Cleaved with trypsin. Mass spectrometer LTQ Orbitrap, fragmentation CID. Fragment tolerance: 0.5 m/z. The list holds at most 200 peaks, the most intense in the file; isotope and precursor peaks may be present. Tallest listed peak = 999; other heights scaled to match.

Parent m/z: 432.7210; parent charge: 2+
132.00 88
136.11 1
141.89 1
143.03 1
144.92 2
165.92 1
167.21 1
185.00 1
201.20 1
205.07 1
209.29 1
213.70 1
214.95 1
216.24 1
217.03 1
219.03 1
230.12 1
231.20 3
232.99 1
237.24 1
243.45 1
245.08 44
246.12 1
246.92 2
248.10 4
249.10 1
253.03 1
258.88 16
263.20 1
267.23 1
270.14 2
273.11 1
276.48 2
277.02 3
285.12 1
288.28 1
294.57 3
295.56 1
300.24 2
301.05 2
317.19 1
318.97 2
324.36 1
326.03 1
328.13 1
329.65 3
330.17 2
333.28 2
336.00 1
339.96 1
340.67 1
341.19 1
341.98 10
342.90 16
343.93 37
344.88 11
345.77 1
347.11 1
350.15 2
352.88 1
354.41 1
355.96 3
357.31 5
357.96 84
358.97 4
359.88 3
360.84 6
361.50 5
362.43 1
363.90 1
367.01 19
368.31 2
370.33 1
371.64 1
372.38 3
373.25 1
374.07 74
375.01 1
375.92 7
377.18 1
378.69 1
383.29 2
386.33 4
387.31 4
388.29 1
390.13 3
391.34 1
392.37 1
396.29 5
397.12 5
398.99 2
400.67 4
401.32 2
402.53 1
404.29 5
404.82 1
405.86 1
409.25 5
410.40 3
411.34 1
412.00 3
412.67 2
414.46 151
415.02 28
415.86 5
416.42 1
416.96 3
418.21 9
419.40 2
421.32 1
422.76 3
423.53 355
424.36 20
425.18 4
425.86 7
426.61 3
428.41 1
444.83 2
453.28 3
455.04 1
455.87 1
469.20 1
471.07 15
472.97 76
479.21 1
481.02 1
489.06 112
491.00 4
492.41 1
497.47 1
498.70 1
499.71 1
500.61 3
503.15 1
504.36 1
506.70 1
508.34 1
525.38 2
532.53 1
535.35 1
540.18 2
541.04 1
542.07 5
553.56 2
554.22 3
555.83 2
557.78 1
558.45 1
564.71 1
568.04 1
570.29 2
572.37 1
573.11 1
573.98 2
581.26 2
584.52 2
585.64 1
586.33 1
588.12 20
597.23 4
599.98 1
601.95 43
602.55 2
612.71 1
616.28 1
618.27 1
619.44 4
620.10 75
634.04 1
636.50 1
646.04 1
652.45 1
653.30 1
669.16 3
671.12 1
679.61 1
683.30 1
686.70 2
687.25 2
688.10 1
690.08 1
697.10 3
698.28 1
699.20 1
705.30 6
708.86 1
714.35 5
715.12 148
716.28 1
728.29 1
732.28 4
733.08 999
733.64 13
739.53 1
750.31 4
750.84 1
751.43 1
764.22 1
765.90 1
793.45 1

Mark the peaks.
132.00 y1
245.08 y2
357.96 b3-H2O
358.97 b3-H2O isotope
374.07 y3
375.01 y3 isotope
423.53 precursor-H2O++
472.97 b4-H2O
489.06 y4
620.10 b5
715.12 b6-H2O
716.28 b6-H2O isotope
733.08 b6

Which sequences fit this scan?
* EFVDELL | secure

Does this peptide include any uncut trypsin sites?
No site was missed.